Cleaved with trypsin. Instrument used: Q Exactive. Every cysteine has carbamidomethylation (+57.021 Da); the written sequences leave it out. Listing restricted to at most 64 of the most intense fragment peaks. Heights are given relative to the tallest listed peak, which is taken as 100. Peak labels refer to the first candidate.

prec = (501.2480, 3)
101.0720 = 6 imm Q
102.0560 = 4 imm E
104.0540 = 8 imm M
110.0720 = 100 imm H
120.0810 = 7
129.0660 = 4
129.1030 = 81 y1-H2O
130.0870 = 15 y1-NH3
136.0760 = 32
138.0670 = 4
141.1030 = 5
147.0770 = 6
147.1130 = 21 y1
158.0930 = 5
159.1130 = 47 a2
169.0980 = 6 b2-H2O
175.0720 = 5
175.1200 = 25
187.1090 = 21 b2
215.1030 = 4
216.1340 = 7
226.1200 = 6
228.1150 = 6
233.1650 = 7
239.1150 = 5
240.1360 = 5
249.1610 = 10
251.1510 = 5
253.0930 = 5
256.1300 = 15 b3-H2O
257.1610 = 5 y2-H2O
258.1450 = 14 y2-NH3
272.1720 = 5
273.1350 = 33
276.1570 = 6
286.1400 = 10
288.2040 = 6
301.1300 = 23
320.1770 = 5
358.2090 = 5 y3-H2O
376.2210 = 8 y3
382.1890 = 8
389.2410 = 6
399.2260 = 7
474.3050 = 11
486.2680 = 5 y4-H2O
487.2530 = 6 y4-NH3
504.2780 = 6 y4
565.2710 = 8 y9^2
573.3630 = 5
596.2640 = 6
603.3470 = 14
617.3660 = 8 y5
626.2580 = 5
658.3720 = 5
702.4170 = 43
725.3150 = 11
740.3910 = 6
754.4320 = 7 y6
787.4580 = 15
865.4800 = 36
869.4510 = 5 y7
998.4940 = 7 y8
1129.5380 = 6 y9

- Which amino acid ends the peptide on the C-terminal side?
  The residue is lysine (K).

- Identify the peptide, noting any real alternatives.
  VSSVMEDHLQTQK (0.99)

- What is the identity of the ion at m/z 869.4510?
  Ion y7 is the peak at m/z 869.4510: the last 7 residues (DHLQTQK), charge 1+.